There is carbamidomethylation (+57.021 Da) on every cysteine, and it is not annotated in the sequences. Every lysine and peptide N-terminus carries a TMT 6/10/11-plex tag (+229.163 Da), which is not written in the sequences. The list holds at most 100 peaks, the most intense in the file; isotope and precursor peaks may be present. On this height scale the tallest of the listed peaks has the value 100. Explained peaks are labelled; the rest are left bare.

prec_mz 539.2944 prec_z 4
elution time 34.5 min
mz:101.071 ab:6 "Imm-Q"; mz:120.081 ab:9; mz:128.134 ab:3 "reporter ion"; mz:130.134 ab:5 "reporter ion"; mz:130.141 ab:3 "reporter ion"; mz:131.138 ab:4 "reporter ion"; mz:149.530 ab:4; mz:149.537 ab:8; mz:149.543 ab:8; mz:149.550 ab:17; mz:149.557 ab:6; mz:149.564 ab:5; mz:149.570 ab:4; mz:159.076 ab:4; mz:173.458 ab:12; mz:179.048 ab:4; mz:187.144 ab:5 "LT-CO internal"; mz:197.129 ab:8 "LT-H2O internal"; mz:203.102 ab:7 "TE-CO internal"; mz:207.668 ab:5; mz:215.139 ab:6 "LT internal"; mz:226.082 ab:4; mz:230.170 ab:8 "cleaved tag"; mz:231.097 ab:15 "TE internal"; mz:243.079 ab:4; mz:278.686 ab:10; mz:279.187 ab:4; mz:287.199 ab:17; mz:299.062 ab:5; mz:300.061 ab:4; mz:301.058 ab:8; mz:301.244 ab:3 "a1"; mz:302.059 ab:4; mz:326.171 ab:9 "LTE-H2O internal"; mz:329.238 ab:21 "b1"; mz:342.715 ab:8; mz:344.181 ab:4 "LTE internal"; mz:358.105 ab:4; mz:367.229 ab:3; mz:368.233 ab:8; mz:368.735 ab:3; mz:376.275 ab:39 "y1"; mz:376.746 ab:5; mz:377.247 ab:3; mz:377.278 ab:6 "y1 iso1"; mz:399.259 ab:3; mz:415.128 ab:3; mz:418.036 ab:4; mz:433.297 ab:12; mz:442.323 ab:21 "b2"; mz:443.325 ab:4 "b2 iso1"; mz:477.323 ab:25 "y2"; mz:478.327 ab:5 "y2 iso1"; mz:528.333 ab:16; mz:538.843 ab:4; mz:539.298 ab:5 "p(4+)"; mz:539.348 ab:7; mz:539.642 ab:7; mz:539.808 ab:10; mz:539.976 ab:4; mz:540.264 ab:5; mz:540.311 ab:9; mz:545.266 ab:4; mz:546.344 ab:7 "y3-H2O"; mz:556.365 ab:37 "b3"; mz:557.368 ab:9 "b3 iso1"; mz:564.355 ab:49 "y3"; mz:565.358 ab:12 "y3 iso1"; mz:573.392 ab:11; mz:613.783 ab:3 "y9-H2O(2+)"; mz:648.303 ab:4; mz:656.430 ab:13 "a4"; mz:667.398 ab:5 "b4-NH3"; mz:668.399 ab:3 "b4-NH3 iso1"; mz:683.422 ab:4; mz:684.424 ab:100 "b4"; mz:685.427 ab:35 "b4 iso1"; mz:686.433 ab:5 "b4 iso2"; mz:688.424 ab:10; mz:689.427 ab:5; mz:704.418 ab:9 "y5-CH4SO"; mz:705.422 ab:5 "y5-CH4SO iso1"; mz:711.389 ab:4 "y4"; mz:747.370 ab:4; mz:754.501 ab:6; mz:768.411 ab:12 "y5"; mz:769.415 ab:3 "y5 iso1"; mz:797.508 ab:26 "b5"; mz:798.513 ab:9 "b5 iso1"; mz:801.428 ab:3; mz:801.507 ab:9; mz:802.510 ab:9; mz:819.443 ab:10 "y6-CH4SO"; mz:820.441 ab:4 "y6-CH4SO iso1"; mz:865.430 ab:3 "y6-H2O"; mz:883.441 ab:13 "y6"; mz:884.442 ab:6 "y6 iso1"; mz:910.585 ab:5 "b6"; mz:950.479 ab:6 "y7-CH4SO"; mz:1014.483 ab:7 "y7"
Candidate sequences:
#1 VINQILTEMDGM(+15.99)STK (0.99)
Mods: oxidation on M12; Precursor error: +0.3 ppm; Explained intensity: 64%; Cleavages seen: 13 of 14; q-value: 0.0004; Source protein: Transitional endoplasmic reticulum ATPase (VCP, P55072); Protein's organism: Homo sapiens; Residues whose order the peaks leave open: T7-E8

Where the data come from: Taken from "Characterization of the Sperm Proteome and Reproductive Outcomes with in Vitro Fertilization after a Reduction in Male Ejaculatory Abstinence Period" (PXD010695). Material from Homo sapiens was analysed. Conditions of this sample: material: sperm from semen; clinical group: normal. The proteins had been digested by trypsin. These are HCD spectra acquired on Orbitrap Fusion.